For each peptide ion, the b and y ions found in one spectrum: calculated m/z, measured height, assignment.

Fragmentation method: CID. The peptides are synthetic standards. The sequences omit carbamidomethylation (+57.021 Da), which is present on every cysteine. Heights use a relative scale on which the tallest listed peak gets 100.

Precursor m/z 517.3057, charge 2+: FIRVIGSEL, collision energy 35
258.668	1	b4²⁺
261.145	19	y2
261.160	19	b2
315.210	1	b5²⁺
343.721	1	b6²⁺
348.177	6	y3
387.229	25	y7²⁺
387.237	25	b7²⁺
405.198	34	y4
417.261	26	b3
443.771	1	y8²⁺
451.758	100	b8²⁺
518.282	1	y5
617.350	13	y6
629.413	82	b5
686.435	18	b6
773.452	60	y7
773.467	60	b7
886.536	1	y8
902.509	57	b8

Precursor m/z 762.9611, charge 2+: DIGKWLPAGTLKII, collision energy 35
229.118	2	b2
245.186	8	y2
286.140	2	b3
358.239	1	y7²⁺
373.281	9	y3
406.766	1	y8²⁺
414.235	13	b4
441.248	34	b8²⁺
463.308	1	y9²⁺
486.365	12	y4
520.282	2	b10²⁺
556.347	2	y10²⁺
587.413	6	y5
600.314	18	b5
620.395	11	y11²⁺
640.872	19	b12²⁺
644.434	14	y6
648.906	44	y12²⁺
697.414	100	b13²⁺
705.448	83	y13²⁺
713.398	80	b6
715.471	14	y7
810.451	3	b7
812.524	100	y8
881.488	7	b8
925.608	30	y9
938.509	5	b9
1039.557	13	b10
1111.687	38	y10
1152.641	24	b11
1239.782	1	y11
1280.736	10	b12
1296.804	3	y12
1393.820	1	b13
1409.888	1	y13

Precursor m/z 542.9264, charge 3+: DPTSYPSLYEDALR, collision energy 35
175.119	7	y1
180.124	1	y3²⁺
213.087	3	b2
288.203	11	y2
302.158	9	y5²⁺
314.135	4	b3
359.240	14	y3
383.690	100	y6²⁺
401.167	4	b4
440.232	17	y7²⁺
474.267	65	y4
532.275	9	y9²⁺
564.230	10	b5
603.310	82	y5
613.806	6	y10²⁺
657.322	2	y11²⁺
661.283	9	b6
707.846	27	y12²⁺
748.315	18	b7
756.372	4	y13²⁺
766.373	58	y6
861.399	48	b8
879.457	3	y7
966.489	1	y8
1024.462	7	b9
1063.542	1	y9
1153.505	1	b10
1226.605	1	y10
1268.532	1	b11
1339.569	1	b12

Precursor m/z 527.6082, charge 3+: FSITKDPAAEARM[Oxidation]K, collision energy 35
235.108	8	b2
261.147	6	y4²⁺
289.171	1	b5²⁺
294.148	2	y2
348.192	2	b3
361.187	6	y6²⁺
395.211	8	b7²⁺
430.729	3	b8²⁺
445.232	100	y8²⁺
449.239	32	b4
450.249	22	y3
466.248	5	b9²⁺
502.745	15	y9²⁺
521.286	13	y4
530.769	1	b10²⁺
566.793	25	y10²⁺
577.334	4	b5
617.316	57	y11²⁺
644.338	5	b12²⁺
650.329	10	y5
673.858	46	y12²⁺
692.361	44	b6
717.375	48	y13²⁺
717.856	48	b13²⁺
721.366	12	y6
789.414	1	b7
792.403	3	y7
860.451	4	b8
889.456	14	y8
931.488	2	b9
1004.483	3	y9
1060.531	1	b10
1132.578	1	y10

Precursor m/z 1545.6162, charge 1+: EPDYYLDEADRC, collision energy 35
505.193	1	b4
521.214	4	y4
650.256	30	y5
765.283	2	y6
781.340	1	b6
878.367	2	y7
1025.410	1	b8
1041.431	4	y8
1204.494	100	y9
1211.474	1	b10
1319.521	59	y10
1367.575	10	b11
1416.574	70	y11

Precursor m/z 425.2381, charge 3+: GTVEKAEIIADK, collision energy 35
147.113	2	y1
159.076	10	b2
167.092	1	y3²⁺
223.634	4	y4²⁺
258.145	1	b3
262.140	1	y2
280.176	4	y5²⁺
293.663	1	b6²⁺
333.177	12	y3
344.697	1	y6²⁺
358.185	4	b7²⁺
380.216	1	y7²⁺
387.187	1	b4
414.727	8	b8²⁺
444.263	4	y8²⁺
446.261	14	y4
471.269	5	b9²⁺
506.787	1	b10²⁺
508.785	38	y9²⁺
515.282	1	b5
558.319	100	y10²⁺
559.345	61	y5
564.301	1	b11²⁺
586.320	1	b6
608.843	1	y11²⁺
688.388	1	y6
715.362	4	b7
759.425	1	y7
828.446	4	b8
887.520	1	y8
941.530	1	b9
1016.562	1	y9

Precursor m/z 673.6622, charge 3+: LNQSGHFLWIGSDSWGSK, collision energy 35
228.134	2	b2
234.145	1	y2
239.126	1	y4²⁺
291.166	2	y3
319.156	1	b6²⁺
340.156	1	y6²⁺
356.193	2	b3
383.672	1	y7²⁺
412.183	2	y8²⁺
443.225	2	b4
449.233	6	b8²⁺
468.725	16	y9²⁺
477.246	2	y4
500.246	3	b5
542.272	40	b9²⁺
561.764	13	y10²⁺
564.278	5	y5
598.814	66	b10²⁺
618.306	4	y11²⁺
627.325	19	b11²⁺
637.305	5	b6
679.305	2	y6
691.841	5	y12²⁺
728.354	7	b13²⁺
760.370	11	y13²⁺
766.337	18	y7
771.870	3	b14²⁺
784.374	2	b7
788.881	2	y14²⁺
823.358	100	y8
832.397	11	y15²⁺
864.910	3	b15²⁺
897.458	27	b8
936.442	20	y9
936.937	20	b17²⁺
953.448	4	y17²⁺
1083.537	15	b9
1122.521	5	y10
1196.621	1	b10
1235.605	1	y11

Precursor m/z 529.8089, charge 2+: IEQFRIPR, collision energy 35
175.119	11	y1
243.134	11	b2
271.182	6	y4²⁺
272.172	26	y2
344.716	2	y5²⁺
371.193	7	b3
385.256	19	y3
394.227	1	b6²⁺
408.746	100	y6²⁺
473.267	10	y7²⁺
518.261	2	b4
541.357	1	y4
674.362	21	b5
688.425	4	y5
787.446	19	b6
816.484	4	y6
884.499	9	b7
945.526	1	y7

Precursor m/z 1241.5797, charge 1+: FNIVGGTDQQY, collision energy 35
375.203	2	b3
438.198	3	y3
474.271	3	b4
531.293	2	b5
553.225	2	y4
588.314	5	b6
654.273	8	y5
689.362	5	b7
711.294	6	y6
768.316	55	y7
804.389	12	b8
867.384	26	y8
932.447	15	b9
980.468	12	y9
1060.506	100	b10
1094.511	1	y10

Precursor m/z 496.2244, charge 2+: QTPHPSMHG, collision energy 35
213.098	18	y2
216.089	1	y4²⁺
230.114	27	b2
281.143	1	b5²⁺
327.166	1	b3
333.145	3	y6²⁺
344.139	3	y3
381.671	45	y7²⁺
390.179	16	b7²⁺
431.171	14	y4
432.195	9	y8²⁺
458.708	20	b8²⁺
464.225	40	b4
528.224	58	y5
561.278	1	b5
648.310	2	b6
665.282	4	y6
762.335	100	y7
779.350	9	b7
863.383	1	y8
916.409	1	b8

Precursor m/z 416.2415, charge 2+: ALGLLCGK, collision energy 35
147.113	1	y1
185.128	24	b2
204.134	1	y2
242.150	4	b3
324.181	1	y6²⁺
355.234	13	b4
364.165	7	y3
380.723	4	y7²⁺
468.318	5	b5
477.249	27	y4
590.333	4	y5
628.349	2	b6
647.354	100	y6
685.370	1	b7
760.439	1	y7

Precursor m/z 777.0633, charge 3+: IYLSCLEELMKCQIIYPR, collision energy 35
272.172	5	y2
277.155	16	b2
331.205	1	y5²⁺
390.239	5	b3
395.235	1	y6²⁺
435.235	29	y3
475.250	2	y7²⁺
477.271	2	b4
539.297	1	y8²⁺
548.319	46	y4
604.818	9	y9²⁺
637.301	1	b5
661.360	18	y10²⁺
661.403	18	y5
690.849	1	b11²⁺
725.881	8	y11²⁺
750.385	3	b6
770.864	1	b12²⁺
789.462	6	y6
790.402	12	y12²⁺
834.893	25	b13²⁺
846.944	12	y13²⁺
879.428	3	b7
891.435	43	b14²⁺
926.960	22	y14²⁺
947.977	29	b15²⁺
949.492	29	y7
970.476	100	y15²⁺
1008.471	4	b8
1029.509	12	b16²⁺
1077.587	1	y8
1078.035	1	b17²⁺
1108.549	27	y17²⁺
1121.555	5	b9
1208.628	1	y9
1252.595	9	b10
1321.712	1	y10
1380.690	2	b11
1450.755	1	y11
1540.721	1	b12
1579.797	1	y12
1668.779	1	b13
1781.863	1	b14

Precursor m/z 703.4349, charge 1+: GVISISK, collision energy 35
234.145	23	y2
270.181	14	b3
347.229	52	y3
357.213	73	b4
434.261	100	y4
470.297	33	b5
547.345	69	y5
557.329	57	b6
646.413	16	y6

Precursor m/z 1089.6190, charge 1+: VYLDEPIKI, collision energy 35
373.281	2	y3
376.223	2	b3
470.334	100	y4
491.250	5	b4
599.376	41	y5
620.293	16	b5
714.403	21	y6
717.345	18	b6
827.487	24	y7
830.429	39	b7
958.524	27	b8
990.551	7	y8